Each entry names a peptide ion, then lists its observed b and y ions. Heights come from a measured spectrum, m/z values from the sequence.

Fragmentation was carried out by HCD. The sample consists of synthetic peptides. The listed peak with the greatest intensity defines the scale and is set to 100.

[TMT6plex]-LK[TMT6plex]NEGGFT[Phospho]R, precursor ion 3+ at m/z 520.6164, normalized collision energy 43
175.12 57 y1
343.25 35 b1
350.76 19 b2++
407.78 30 b3++
472.30 50 b4++
500.81 43 b5++
529.32 100 b6++
602.86 15 b7++

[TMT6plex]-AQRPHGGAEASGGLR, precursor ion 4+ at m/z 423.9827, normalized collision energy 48
173.12 2 y3++
175.12 97 y1
273.83 30 b5+++
288.20 12 y2
292.84 9 b6+++
293.19 16 b3++
301.21 39 b1
311.85 6 b7+++
341.71 15 b4++
345.22 35 y3
402.25 100 y4
410.24 13 b5++
429.27 21 b2
438.75 26 b6++
467.26 56 b7++
489.28 100 y5
502.78 17 b8++
560.32 11 y6
567.30 9 b9++
585.37 6 b3

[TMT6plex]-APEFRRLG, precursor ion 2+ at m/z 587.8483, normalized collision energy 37
301.21 100 b1
345.22 37 y3
415.74 13 b5++
437.75 24 y7++
493.79 35 b6++
527.30 67 b3
550.33 10 b7++
648.39 44 y5
674.37 15 b4
830.47 15 b5
874.49 54 y7

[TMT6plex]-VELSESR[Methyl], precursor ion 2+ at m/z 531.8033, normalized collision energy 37
189.13 100 y1
276.17 87 y2
329.24 33 b1
458.28 37 b2
492.24 9 y4
571.37 26 b3
605.33 25 y5
658.40 30 b4
734.37 34 y6
787.44 52 b5
874.47 20 b6

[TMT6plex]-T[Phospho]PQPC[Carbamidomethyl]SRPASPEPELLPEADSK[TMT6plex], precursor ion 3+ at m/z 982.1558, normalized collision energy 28
376.28 2 y1
411.18 13 b1
438.24 2 y6++
463.31 8 y2
636.30 2 b3
649.37 2 y4
809.37 2 b12++
875.47 9 y6
978.96 1 b15++
983.03 100 y16++
988.55 2 y7
1035.50 2 b16++
1155.09 2 y19++
1267.64 10 y21++
1327.73 2 y10

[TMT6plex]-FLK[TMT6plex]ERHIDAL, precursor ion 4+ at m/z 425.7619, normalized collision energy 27
132.10 9 y1
203.14 3 y2
378.25 1 b5+++
423.93 7 b6+++
461.63 3 b7+++
499.97 100 b8+++
523.65 57 b9+++
566.87 1 b5++

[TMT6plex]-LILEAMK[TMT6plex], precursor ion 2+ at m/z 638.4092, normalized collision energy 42
343.25 100 b1
376.28 37 y1
456.34 53 b2
507.32 22 y2
569.42 22 b3
578.35 30 y3
698.46 28 b4
707.40 17 y4
769.50 16 b5
820.48 18 y5
900.54 4 b6
933.56 13 y6

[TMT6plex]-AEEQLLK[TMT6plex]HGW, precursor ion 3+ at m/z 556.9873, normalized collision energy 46
205.10 6 y1
262.12 5 y2
301.21 25 b1
399.18 14 y3
430.25 61 b2
559.29 88 b3
635.89 10 b7++
687.35 100 b4
756.44 11 y4
800.44 31 b5
869.52 4 y5
913.52 11 b6

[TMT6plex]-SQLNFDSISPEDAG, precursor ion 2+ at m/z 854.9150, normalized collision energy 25
262.10 2 y3
317.20 3 b1
391.15 2 y4
445.26 3 b2
488.20 100 y5
558.34 7 b3
575.23 52 y6
672.39 12 b4
819.46 9 b5
934.48 21 b6
1021.52 21 b7
1134.60 67 b8
1221.63 95 b9
1447.73 2 b11